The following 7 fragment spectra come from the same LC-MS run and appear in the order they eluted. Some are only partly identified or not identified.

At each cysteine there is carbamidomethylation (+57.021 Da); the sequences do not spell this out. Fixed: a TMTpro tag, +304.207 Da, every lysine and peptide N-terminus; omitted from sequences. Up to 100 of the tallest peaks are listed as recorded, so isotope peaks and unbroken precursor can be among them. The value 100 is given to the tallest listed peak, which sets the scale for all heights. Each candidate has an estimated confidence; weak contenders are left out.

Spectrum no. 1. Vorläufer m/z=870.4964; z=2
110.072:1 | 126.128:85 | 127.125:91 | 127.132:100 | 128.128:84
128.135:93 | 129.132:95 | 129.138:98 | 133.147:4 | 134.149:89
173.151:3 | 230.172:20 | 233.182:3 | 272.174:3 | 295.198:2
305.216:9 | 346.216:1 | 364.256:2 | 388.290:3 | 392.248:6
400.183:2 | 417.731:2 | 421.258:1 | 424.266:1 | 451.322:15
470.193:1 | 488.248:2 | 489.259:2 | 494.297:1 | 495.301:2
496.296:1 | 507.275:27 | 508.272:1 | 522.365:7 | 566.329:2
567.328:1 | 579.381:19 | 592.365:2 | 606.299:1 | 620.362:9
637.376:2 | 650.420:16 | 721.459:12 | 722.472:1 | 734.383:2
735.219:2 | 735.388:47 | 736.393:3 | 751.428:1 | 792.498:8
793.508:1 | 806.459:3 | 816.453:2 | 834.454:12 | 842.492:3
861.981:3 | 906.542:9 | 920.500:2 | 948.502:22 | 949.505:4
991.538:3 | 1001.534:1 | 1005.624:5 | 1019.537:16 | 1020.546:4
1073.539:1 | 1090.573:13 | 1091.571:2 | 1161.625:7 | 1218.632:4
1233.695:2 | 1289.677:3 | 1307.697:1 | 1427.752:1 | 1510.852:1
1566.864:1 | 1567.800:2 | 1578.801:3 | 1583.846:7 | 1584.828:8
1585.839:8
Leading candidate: SDIDVNAAAGAK (prob. 99%)
Fragment annotation: 126.128 [reporter] | 127.125 [reporter] | 127.132 [reporter] | 128.128 [reporter] | 128.135 [reporter] | 129.132 [reporter] | 129.138 [reporter] | 133.147 [reporter] | 134.149 [reporter] | 305.216 [intact tag] | 364.256 [a1] | 392.248 [b1] | 400.183 [internal DVNA] | 451.322 [y1] | 489.259 [b2-H2O] | 507.275 [b2] | 522.365 [y2] | 579.381 [y3] | 592.365 [a3] | 620.362 [b3] | 650.420 [y4] | 721.459 [y5] | 735.388 [b4] | 736.393 [b4 isotope] | 792.498 [y6] | 793.508 [y6 isotope] | 806.459 [a5] | 816.453 [b5-H2O] | 834.454 [b5] | 861.981 [parent-NH3 2+] | 906.542 [y7] | 920.500 [a6] | 948.502 [b6] | 949.505 [b6 isotope] | 991.538 [a7] | 1001.534 [b7-H2O] | 1019.537 [b7] | 1020.546 [b7 isotope] | 1073.539 [b8-NH3] | 1090.573 [b8] | 1091.571 [b8 isotope] | 1161.625 [b9] | 1218.632 [b10] | 1289.677 [b11]

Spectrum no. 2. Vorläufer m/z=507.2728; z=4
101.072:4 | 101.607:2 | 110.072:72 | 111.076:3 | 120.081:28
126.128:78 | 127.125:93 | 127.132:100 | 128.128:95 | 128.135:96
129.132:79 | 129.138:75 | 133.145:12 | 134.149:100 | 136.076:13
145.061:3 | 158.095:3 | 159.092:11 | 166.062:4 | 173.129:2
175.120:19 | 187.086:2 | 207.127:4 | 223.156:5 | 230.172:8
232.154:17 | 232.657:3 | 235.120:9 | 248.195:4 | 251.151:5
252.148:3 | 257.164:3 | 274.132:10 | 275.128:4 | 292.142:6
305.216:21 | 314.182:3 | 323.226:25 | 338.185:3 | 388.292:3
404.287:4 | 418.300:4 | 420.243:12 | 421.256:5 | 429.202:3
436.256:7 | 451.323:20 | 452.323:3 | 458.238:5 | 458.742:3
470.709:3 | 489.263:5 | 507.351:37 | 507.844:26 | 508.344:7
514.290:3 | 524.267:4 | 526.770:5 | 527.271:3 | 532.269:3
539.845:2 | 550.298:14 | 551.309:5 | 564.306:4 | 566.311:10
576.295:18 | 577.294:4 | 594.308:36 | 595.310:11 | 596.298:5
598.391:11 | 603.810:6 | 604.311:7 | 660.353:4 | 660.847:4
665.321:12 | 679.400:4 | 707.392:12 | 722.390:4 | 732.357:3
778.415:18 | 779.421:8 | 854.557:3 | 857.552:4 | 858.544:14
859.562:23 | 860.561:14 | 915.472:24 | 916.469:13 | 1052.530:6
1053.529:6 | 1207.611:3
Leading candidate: DSSILGPHHLDEFVR (prob. 99%)
Fragment annotation: 110.072 [imm H] | 111.076 [imm H isotope] | 120.081 [imm F] | 126.128 [reporter] | 127.125 [reporter] | 127.132 [reporter] | 128.128 [reporter] | 128.135 [reporter] | 129.132 [reporter] | 129.138 [reporter] | 133.145 [reporter] | 134.149 [reporter] | 158.095 [y1-NH3] | 175.120 [y1] | 207.127 [internal PH-CO] | 223.156 [internal HL-CO] | 235.120 [internal PH] | 251.151 [internal HL] | 257.164 [y2-NH3] | 275.128 [internal HH] | 292.142 [internal GPH] | 305.216 [intact tag] | 420.243 [b1] | 421.256 [y3] | 429.202 [internal GPHH] | 458.238 [y7 2+] | 458.742 [y7 2+ isotope] | 489.263 [b2-H2O] | 526.770 [y8 2+] | 527.271 [y8 2+ isotope] | 550.298 [y4] | 566.311 [a3] | 576.295 [b3-H2O] | 577.294 [b3-H2O isotope] | 594.308 [b3] | 595.310 [b3 isotope] | 603.810 [y10 2+] | 604.311 [y10 2+ isotope] | 660.353 [y11 2+] | 665.321 [y5] | 679.400 [a4] | 707.392 [b4] | 778.415 [y6] | 779.421 [y6 isotope] | 915.472 [y7] | 916.469 [y7 isotope] | 1052.530 [y8] | 1053.529 [y8 isotope]

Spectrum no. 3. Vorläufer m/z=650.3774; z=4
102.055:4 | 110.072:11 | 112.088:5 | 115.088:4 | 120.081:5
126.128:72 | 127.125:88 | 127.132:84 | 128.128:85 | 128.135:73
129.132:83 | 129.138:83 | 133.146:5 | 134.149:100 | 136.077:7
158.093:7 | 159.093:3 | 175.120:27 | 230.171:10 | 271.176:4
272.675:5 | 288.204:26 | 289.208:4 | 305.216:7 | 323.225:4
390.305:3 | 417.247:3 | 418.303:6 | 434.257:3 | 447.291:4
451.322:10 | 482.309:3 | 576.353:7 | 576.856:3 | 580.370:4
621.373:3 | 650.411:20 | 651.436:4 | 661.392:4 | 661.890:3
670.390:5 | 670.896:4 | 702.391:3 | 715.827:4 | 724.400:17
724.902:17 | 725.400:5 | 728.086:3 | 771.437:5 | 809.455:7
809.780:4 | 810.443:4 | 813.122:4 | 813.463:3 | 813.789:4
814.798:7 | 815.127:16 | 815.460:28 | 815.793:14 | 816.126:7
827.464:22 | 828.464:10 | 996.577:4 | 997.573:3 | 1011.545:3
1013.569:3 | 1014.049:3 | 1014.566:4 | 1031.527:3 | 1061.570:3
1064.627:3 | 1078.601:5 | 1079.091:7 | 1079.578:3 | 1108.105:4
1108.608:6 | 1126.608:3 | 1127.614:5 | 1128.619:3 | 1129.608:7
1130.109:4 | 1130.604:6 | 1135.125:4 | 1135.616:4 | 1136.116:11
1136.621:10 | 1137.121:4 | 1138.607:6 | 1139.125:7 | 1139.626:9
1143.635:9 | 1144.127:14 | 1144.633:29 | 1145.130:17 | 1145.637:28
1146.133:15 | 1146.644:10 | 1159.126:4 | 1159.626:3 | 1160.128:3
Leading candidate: LGEKDTSLYRPALEELR (prob. 99%)
Fragment annotation: 102.055 [imm E] | 112.088 [imm R-NH3] | 126.128 [reporter] | 127.125 [reporter] | 127.132 [reporter] | 128.128 [reporter] | 128.135 [reporter] | 129.132 [reporter] | 129.138 [reporter] | 133.146 [reporter] | 134.149 [reporter] | 136.077 [imm Y] | 158.093 [y1-NH3] | 175.120 [y1] | 271.176 [y2-NH3] | 288.204 [y2] | 289.208 [y2 isotope] | 305.216 [intact tag] | 390.305 [a1] | 417.247 [y3] | 418.303 [b1] | 576.353 [b5 2+] | 576.856 [b5 2+ isotope] | 661.392 [b7-H2O 2+] | 661.890 [b7-H2O 2+ isotope] | 670.390 [b7 2+] | 670.896 [b7 2+ isotope] | 724.400 [y12 2+] | 724.902 [y12 2+ isotope] | 725.400 [y12 2+ 2nd isotope] | 728.086 [b14 3+] | 809.455 [y7-H2O] | 810.443 [y7-NH3] | 827.464 [y7] | 828.464 [y7 isotope] | 1129.608 [y9-NH3] | 1130.604 [y9-NH3 isotope]

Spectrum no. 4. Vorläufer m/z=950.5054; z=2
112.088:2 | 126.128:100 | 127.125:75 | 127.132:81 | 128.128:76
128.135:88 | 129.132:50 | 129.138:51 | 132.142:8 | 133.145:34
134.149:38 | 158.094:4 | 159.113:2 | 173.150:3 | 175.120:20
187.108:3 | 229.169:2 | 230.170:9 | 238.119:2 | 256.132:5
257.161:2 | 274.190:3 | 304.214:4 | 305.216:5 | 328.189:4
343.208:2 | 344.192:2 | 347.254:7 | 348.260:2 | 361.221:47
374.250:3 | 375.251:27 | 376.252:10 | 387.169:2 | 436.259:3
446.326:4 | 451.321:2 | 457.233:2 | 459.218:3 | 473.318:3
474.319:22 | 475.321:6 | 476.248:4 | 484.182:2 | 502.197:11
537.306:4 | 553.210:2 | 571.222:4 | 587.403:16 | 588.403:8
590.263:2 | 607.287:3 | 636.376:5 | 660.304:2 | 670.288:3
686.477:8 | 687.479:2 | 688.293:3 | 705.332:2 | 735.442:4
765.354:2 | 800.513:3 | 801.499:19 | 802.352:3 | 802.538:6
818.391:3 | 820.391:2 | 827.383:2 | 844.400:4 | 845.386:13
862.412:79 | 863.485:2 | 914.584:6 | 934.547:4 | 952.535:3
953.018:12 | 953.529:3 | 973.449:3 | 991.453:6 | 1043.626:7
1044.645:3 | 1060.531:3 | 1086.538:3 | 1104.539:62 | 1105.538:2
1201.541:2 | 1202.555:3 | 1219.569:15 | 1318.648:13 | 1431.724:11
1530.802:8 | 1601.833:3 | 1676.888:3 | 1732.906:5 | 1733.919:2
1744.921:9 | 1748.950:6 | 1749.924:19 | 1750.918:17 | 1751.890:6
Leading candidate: MTVVQAYIGGTHYR (prob. 90%)
Fragment annotation: 112.088 [imm R-NH3] | 126.128 [reporter] | 127.125 [reporter] | 127.132 [reporter] | 128.128 [reporter] | 128.135 [reporter] | 129.132 [reporter] | 129.138 [reporter] | 132.142 [reporter] | 133.145 [reporter] | 134.149 [reporter] | 158.094 [y1-NH3] | 175.120 [y1] | 305.216 [intact tag] | 436.259 [b1] | 457.233 [y3-H2O] | 537.306 [b2] | 636.376 [b3] | 735.442 [b4] | 934.547 [b6]

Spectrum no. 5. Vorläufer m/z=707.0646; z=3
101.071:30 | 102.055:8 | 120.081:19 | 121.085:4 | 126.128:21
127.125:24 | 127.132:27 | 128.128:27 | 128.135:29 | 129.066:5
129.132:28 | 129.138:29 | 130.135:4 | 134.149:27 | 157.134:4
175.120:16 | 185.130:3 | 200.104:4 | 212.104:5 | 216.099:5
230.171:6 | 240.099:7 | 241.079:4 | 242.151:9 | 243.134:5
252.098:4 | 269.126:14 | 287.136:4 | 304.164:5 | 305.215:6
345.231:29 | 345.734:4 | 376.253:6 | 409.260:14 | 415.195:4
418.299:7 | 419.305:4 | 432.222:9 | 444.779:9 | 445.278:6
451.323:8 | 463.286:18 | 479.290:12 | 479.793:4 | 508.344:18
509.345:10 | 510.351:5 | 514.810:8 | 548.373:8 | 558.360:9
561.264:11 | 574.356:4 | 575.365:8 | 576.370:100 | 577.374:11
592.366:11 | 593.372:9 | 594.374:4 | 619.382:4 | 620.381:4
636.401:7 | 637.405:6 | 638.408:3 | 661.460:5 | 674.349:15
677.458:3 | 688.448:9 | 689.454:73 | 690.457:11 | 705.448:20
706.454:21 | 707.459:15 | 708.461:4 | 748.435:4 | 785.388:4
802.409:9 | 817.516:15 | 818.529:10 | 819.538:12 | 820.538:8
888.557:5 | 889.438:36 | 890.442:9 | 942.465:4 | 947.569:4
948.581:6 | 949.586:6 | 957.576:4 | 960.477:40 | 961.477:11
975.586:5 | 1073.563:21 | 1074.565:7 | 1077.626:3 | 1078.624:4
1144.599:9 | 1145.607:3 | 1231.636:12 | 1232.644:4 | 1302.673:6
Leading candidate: ASLLQASALASQLEQER (prob. 99%)
Fragment annotation: 101.071 [imm Q] | 102.055 [imm E] | 126.128 [reporter] | 127.125 [reporter] | 127.132 [reporter] | 128.128 [reporter] | 128.135 [reporter] | 129.132 [reporter] | 129.138 [reporter] | 130.135 [reporter] | 134.149 [reporter] | 157.134 [internal AL-CO] | 175.120 [y1] | 185.130 [internal AL] | 200.104 [internal QA] | 216.099 [internal SQ] | 242.151 [internal LQ] | 243.134 [internal LE] | 287.136 [y2-NH3] | 304.164 [y2] | 305.215 [intact tag] | 376.253 [b1] | 415.195 [y3-NH3] | 432.222 [y3] | 463.286 [b2] | 548.373 [a3] | 558.360 [b3-H2O] | 561.264 [y4] | 576.370 [b3] | 577.374 [b3 isotope] | 661.460 [a4] | 674.349 [y5] | 689.454 [b4] | 690.457 [b4 isotope] | 785.388 [y6-NH3] | 802.409 [y6] | 817.516 [b5] | 888.557 [b6] | 889.438 [y7] | 890.442 [y7 isotope] | 942.465 [y8-H2O] | 957.576 [b7-H2O] | 960.477 [y8] | 961.477 [y8 isotope] | 975.586 [b7] | 1073.563 [y9] | 1074.565 [y9 isotope] | 1144.599 [y10] | 1145.607 [y10 isotope] | 1231.636 [y11] | 1232.644 [y11 isotope] | 1302.673 [y12]
Looks chimeric with: ISSLLEEQFQQGK/3 at m/z 705.74, with 451.323 [y1] | 508.344 [y2] | 592.366 [b3] | 636.401 [y3] | 705.448 [b4] | 818.529 [b5]

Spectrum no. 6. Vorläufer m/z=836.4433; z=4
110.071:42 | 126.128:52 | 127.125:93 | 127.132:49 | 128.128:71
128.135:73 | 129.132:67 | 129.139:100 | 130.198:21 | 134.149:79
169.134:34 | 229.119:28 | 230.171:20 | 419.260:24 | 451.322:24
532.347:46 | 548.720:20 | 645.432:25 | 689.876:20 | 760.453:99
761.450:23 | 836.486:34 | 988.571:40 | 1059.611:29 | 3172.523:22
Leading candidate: NLLDIDAPVTVCGDIHGQFFDLM(+15.99)K (prob. 90%)
Fragment annotation: 110.071 [imm H] | 126.128 [reporter] | 127.125 [reporter] | 127.132 [reporter] | 128.128 [reporter] | 128.135 [reporter] | 129.132 [reporter] | 129.139 [reporter] | 134.149 [reporter] | 229.119 [internal LD] | 419.260 [b1] | 451.322 [y1] | 532.347 [b2] | 645.432 [b3] | 760.453 [b4] | 761.450 [b4 isotope] | 988.571 [b6] | 1059.611 [b7]

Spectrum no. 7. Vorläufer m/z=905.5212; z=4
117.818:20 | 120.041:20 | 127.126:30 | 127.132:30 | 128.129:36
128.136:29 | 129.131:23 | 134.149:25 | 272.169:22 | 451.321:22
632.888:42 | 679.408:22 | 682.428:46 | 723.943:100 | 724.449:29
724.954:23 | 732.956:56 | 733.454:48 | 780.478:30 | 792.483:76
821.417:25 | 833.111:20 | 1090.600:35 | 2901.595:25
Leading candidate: KEVVEAVTIVETPPMVVVGIVGYVETPR (prob. 60%) / anything else (prob. 40%)
Fragment annotation: 127.126 [reporter] | 127.132 [reporter] | 128.129 [reporter] | 128.136 [reporter] | 129.131 [reporter] | 134.149 [reporter] | 272.169 [y2] | 632.888 [b6 2+] | 682.428 [b7 2+] | 723.943 [b8-H2O 2+] | 724.449 [b8-H2O 2+ isotope] | 724.954 [b8-H2O 2+ 2nd isotope] | 732.956 [b8 2+] | 733.454 [b8 2+ isotope] | 780.478 [b9-H2O 2+] | 821.417 [y7] | 1090.600 [y10]

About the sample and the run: Derived from Mus musculus. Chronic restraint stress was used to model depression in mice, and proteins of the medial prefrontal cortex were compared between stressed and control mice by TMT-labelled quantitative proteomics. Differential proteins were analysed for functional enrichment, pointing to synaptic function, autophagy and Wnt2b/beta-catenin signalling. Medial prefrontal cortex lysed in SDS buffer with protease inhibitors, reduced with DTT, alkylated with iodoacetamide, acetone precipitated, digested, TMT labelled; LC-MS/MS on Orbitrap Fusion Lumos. Sample conditions: material: medial prefrontal cortex. Cleavage enzyme: trypsin. The measurements were made on Orbitrap Fusion Lumos.